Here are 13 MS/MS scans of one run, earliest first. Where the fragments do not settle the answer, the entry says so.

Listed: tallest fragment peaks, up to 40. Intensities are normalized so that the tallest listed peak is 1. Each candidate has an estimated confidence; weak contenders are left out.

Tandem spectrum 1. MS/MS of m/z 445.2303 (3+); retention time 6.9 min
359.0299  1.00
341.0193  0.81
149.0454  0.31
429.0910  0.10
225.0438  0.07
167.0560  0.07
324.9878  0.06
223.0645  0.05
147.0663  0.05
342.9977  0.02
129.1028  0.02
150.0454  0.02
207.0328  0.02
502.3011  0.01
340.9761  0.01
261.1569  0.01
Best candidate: KELM(ox)NAELQNK - weak
Fragment assignments: 129.1028 y1-H2O | 261.1569 y2 | 502.3011 y4

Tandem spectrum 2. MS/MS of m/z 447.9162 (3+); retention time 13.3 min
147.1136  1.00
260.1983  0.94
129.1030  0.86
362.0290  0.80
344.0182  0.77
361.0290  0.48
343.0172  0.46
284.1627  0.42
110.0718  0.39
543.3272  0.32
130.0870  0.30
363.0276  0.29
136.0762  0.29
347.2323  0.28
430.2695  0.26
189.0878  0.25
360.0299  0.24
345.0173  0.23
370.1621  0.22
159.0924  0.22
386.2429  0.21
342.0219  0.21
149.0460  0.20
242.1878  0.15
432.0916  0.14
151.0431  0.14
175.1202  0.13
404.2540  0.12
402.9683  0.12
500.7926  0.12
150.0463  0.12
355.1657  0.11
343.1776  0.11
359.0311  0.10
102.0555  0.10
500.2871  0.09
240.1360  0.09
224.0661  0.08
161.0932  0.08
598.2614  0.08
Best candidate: ARDERPLDTIR - weak; KGHQM(ox)GAKVELK - very weak
Fragment assignments, assuming the first: 102.0555 immonium E | 175.1202 y1 | 343.1776 b3 | 500.2871 y8^2+

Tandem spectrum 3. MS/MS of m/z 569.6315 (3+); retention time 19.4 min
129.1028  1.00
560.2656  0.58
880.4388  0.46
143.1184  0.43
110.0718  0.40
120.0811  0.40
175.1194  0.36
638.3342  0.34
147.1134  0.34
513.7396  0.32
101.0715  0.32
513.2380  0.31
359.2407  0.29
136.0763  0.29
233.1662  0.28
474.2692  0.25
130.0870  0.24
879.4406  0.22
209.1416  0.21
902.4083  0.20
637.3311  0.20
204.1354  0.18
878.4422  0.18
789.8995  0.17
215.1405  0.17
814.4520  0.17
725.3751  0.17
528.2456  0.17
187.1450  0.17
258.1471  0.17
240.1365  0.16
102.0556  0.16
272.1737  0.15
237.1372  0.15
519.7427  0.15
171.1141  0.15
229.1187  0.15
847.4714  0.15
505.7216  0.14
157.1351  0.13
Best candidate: KELLDAQSDREFQK - weak
Fragment assignments: 101.0715 immonium Q | 102.0556 immonium E | 120.0811 immonium F | 129.1028 y1-H2O | 130.0870 y1-NH3 | 147.1134 y1 | 240.1365 b2-H2O | 258.1471 b2 | 725.3751 y12^2+ | 789.8995 y13^2+

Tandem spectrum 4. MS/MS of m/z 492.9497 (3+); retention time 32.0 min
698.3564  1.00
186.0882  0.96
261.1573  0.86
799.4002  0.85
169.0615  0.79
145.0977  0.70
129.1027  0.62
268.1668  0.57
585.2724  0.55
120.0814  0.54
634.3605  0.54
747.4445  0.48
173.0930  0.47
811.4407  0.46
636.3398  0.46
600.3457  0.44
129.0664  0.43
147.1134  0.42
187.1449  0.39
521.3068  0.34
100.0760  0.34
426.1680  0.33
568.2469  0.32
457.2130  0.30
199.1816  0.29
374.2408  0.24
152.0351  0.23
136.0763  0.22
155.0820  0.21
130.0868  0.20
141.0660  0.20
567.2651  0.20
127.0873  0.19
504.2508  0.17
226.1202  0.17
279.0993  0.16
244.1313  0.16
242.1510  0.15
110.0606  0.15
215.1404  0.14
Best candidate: IQAAGVSHIPNLTR - weak
Fragment assignments: 242.1510 b2 | 600.3457 y5
Likely co-fragmented peptide: GQYDFINK, 2+, precursor 492.74. Ions: 147.1134 y1 | 186.0882 b2 | 261.1573 y2 | 374.2408 y3 | 521.3068 y4 | 636.3398 y5 | 799.4002 y6

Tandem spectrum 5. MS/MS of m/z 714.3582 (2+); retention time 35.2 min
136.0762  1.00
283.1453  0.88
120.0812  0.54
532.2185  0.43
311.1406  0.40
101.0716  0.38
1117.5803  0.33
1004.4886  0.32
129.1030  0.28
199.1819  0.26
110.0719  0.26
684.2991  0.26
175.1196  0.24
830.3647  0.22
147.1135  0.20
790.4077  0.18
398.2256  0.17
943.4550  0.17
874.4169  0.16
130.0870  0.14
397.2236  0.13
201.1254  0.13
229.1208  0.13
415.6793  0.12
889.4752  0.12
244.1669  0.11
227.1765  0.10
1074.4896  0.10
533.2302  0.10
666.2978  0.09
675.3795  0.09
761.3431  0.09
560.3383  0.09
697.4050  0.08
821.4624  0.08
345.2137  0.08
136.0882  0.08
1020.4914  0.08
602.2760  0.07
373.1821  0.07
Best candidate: YFLDVDDSKTPK - very strong
Organism: Saccharomyces cerevisiae
Fragment assignments: 120.0812 immonium F | 129.1030 y1-H2O | 130.0870 y1-NH3 | 136.0762 immonium Y | 147.1135 y1 | 201.1254 internal-LD-CO | 229.1208 internal-LD | 244.1669 y2 | 283.1453 a2 | 311.1406 b2 | 345.2137 y3 | 560.3383 y5 | 675.3795 y6 | 790.4077 y7 | 889.4752 y8 | 1004.4886 y9 | 1117.5803 y10

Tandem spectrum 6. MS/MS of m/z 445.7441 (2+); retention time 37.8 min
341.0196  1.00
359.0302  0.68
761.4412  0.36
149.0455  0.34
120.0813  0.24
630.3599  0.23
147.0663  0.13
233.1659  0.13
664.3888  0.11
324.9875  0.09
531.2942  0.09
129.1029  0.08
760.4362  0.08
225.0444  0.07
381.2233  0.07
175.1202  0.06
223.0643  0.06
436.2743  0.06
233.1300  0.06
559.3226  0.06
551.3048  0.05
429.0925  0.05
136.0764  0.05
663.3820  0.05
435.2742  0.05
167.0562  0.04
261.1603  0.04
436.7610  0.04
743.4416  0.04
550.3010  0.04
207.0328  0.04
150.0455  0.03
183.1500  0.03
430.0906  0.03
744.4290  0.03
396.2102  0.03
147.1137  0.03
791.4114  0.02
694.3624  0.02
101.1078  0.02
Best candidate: VPYPWTK - strong
Organism: Saccharomyces cerevisiae
Fragment assignments: 101.1078 immonium K | 129.1029 y1-H2O | 136.0764 immonium Y | 147.1137 y1 | 396.2102 y6^2+ | 531.2942 y4 | 694.3624 y5 | 791.4114 y6
Likely co-fragmented peptide: KPLDFLR, 2+, precursor 444.77. Ions: 175.1202 y1 | 435.2742 y3 | 550.3010 y4 | 663.3820 y5 | 760.4362 y6

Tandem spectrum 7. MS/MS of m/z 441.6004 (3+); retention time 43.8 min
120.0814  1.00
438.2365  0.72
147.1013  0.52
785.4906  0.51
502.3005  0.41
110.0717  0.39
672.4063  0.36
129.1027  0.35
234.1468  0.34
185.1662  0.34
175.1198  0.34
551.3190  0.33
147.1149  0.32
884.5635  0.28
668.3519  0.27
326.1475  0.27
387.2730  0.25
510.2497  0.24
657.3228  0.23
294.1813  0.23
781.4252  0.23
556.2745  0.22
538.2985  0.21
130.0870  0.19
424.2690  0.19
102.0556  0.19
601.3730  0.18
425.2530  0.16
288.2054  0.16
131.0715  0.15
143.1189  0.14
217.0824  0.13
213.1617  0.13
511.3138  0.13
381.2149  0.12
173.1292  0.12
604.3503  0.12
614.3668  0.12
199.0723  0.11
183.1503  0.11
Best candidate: ISTHVIAVDVLR - very strong
Fragment assignments: 110.0717 immonium H | 173.1292 a2 | 175.1198 y1 | 288.2054 y2 | 326.1475 internal-STH | 387.2730 y3 | 502.3005 y4 | 511.3138 y9^2+ | 538.2985 b5 | 601.3730 y5 | 672.4063 y6 | 785.4906 y7 | 884.5635 y8

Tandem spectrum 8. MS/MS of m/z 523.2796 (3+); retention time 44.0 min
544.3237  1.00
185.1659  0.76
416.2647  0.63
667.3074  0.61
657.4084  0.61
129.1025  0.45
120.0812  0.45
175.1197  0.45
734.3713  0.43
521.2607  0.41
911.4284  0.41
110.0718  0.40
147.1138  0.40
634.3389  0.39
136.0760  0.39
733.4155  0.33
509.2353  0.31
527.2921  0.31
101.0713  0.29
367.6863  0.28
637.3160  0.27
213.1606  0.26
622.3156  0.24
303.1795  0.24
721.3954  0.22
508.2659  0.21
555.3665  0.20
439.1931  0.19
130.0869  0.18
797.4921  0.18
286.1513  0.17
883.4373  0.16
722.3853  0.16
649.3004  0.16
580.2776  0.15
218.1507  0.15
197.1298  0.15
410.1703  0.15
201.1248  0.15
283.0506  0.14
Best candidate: VEVHDSPFLQLQR - very strong
Organism: Saccharomyces cerevisiae
Fragment assignments: 101.0713 immonium Q | 110.0718 immonium H | 120.0812 immonium F | 175.1197 y1 | 201.1248 a2 | 286.1513 y2-NH3 | 303.1795 y2 | 416.2647 y3 | 439.1931 internal-VHDS | 527.2921 y4-NH3 | 544.3237 y4 | 580.2776 b5 | 649.3004 b6-H2O | 657.4084 y5 | 667.3074 b6 | 883.4373 a8 | 911.4284 b8

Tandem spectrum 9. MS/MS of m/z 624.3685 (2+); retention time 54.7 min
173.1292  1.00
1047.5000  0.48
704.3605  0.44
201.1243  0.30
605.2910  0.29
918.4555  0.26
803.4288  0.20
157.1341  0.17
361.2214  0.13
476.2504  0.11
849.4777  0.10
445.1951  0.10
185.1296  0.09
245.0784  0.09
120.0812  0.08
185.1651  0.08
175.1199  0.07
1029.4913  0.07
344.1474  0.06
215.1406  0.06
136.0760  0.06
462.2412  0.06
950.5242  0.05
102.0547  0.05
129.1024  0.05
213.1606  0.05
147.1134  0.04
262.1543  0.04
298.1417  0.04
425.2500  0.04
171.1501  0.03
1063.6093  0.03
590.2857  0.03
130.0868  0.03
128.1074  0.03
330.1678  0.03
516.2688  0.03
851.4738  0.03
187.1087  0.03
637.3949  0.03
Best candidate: AIITPDYTLIK - strong
Organism: Saccharomyces cerevisiae
Fragment assignments: 129.1024 y1-H2O | 130.0868 y1-NH3 | 136.0760 immonium Y | 147.1134 y1 | 157.1341 a2 | 185.1296 b2 | 637.3949 y5 | 849.4777 y7 | 950.5242 y8 | 1063.6093 y9
Likely co-fragmented peptide: SIEDVVEDVSR, 2+, precursor 624.31. Ions: 175.1199 y1 | 201.1243 b2 | 262.1543 y2 | 330.1678 b3 | 361.2214 y3 | 445.1951 b4 | 476.2504 y4 | 605.2910 y5 | 704.3605 y6 | 803.4288 y7 | 918.4555 y8 | 1047.5000 y9

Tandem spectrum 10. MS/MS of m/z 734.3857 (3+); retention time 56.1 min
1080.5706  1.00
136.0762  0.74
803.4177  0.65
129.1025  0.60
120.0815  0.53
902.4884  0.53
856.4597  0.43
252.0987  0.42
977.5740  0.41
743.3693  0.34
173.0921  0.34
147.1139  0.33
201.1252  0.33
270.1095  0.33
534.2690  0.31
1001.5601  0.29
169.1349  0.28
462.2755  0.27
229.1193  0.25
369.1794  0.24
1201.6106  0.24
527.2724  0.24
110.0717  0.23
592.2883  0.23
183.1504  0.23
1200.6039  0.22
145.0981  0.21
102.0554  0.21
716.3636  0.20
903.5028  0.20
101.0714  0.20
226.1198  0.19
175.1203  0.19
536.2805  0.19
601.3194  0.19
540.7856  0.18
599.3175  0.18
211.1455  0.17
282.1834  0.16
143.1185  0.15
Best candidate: ERAELSGLNTEVVGIEDIEK - strong
Organism: Saccharomyces cerevisiae
Fragment assignments: 102.0554 a1 | 129.1025 y1-H2O | 147.1139 y1 | 527.2724 b10-H2O^2+ | 536.2805 b10^2+ | 592.2883 b11-NH3^2+ | 599.3175 b5 | 743.3693 b7 | 803.4177 y7 | 856.4597 b8 | 902.4884 y8 | 1001.5601 y9 | 1200.6039 b11 | 1201.6106 b11 isotope

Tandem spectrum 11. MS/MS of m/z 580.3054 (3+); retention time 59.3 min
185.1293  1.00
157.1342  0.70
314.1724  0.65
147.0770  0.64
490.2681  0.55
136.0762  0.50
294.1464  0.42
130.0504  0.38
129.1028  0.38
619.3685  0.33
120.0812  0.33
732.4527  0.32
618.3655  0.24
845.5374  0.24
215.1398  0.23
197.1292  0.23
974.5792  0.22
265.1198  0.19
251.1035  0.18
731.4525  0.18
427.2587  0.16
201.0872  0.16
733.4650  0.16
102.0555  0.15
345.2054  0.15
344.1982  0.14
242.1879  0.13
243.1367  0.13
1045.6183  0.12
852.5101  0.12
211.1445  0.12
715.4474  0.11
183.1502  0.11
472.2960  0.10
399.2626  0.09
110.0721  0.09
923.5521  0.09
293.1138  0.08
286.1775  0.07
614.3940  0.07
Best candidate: YEYVNFAHTVNLLR - strong
Organism: Saccharomyces cerevisiae
Fragment assignments: 102.0555 immonium E | 110.0721 immonium H | 120.0812 immonium F | 136.0762 immonium Y | 265.1198 a2 | 293.1138 b2 | 614.3940 y5 | 715.4474 y6 | 852.5101 y7 | 923.5521 y8

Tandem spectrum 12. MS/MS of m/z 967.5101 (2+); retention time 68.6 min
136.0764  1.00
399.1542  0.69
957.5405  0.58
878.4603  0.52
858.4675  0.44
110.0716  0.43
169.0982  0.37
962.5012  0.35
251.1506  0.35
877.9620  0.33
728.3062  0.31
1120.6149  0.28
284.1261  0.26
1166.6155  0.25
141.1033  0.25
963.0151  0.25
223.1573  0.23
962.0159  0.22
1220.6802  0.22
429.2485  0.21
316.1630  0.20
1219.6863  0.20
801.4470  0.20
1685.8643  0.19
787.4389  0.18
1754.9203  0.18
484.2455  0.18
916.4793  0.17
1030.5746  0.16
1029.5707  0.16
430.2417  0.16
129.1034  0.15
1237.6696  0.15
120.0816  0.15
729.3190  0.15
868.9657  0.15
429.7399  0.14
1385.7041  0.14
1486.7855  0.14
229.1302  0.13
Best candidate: HLGLFGEAPSSSLSGIFSK - weak
Fragment assignments: 110.0716 immonium H | 120.0816 immonium F | 129.1034 y1-H2O | 223.1573 a2 | 251.1506 b2

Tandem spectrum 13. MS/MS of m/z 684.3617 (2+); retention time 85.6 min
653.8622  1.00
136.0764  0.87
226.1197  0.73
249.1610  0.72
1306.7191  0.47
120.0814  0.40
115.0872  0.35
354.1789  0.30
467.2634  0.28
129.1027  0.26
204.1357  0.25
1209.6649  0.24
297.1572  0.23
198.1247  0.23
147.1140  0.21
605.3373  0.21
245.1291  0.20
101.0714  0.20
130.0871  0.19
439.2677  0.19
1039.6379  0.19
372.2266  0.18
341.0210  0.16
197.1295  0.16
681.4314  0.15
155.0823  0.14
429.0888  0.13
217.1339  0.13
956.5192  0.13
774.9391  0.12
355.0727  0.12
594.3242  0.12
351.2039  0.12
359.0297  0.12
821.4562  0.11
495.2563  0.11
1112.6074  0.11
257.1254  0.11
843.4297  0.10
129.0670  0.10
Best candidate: GPFLQFFLDQR - weak
Fragment assignments: 101.0714 immonium Q | 120.0814 immonium F | 155.0823 b2

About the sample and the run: The origin of the sample is Saccharomyces cerevisiae. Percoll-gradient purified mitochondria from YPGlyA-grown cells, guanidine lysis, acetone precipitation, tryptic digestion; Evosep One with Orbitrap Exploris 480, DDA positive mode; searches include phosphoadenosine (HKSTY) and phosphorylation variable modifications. Sample conditions: material: mitochondria; genotype: fmp40 deletion; method: Orbitrap Exploris 480, DDA positive mode. Enzyme: trypsin. The technique used to fragment the peptides was HCD.